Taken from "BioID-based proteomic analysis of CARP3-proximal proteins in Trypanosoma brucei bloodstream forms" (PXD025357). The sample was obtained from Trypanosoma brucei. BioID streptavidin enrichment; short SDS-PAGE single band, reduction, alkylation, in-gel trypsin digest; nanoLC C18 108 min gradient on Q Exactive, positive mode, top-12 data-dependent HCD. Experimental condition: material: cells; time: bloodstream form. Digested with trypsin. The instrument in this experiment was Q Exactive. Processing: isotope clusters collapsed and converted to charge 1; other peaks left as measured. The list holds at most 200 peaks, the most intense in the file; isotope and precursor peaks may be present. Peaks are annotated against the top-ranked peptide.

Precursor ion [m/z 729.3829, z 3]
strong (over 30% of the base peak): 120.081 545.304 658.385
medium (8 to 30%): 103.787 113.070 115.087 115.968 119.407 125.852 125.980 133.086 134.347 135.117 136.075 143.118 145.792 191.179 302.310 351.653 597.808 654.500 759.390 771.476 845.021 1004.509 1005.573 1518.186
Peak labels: {"545.304": "y5", "658.385": "y6", "771.476": "y7", "1005.573": "y9", "143.118": "a2", "120.081": "F immonium"}
Peptide: GIPVEEGGEELASFIISPVSR [uncertain, 60%]; alternatively none of these [uncertain, 40%]